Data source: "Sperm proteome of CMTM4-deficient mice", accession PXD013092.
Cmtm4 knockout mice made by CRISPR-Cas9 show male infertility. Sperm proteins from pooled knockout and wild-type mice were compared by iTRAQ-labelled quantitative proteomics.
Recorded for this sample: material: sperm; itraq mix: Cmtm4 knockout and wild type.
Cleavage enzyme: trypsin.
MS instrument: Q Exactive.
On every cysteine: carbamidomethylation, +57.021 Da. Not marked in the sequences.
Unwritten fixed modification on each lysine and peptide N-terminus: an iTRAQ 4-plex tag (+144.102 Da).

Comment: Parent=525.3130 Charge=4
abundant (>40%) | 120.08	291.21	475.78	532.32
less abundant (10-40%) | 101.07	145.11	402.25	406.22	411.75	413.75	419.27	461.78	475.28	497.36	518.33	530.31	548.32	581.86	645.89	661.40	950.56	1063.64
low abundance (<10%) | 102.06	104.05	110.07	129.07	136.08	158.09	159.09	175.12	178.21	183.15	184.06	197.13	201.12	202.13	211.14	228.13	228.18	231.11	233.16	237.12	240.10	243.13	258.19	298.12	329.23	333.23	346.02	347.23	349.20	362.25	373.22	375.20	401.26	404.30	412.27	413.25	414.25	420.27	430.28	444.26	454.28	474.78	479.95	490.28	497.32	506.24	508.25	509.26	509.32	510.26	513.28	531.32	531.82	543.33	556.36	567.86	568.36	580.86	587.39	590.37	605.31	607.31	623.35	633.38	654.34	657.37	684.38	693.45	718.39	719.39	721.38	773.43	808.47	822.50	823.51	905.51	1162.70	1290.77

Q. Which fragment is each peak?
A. 101.07: imm. Q, 102.06: imm. E, 120.08: imm. F, 136.08: imm. Y, 145.11: tag ion, 228.13: int. VQ, 243.13: int. IE, 291.21: y1, 347.23: b3++, 401.26: y2-H2O, 402.25: y2-NH3, 411.75: b4++, 419.27: y2, 475.78: b5++, 530.31: y3-H2O, 532.32: b6++, 548.32: y3, 581.86: b7++, 645.89: b8++, 661.40: y4, 693.45: b3, 808.47: y5, 822.50: b4, 950.56: b5, 1063.64: b6, 1162.70: b7, 1290.77: b8

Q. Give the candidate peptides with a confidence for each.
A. KLYEQLVQFIEQK
How sure: secure

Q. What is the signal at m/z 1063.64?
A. You are looking at b6 at m/z 1063.64, which corresponds to the first 6 residues (KLYEQL), charge 1+.

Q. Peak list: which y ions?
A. y1, y2, y3, y4 and y5.

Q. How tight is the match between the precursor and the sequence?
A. Error +1.4 ppm vs. calculated m/z 525.3123.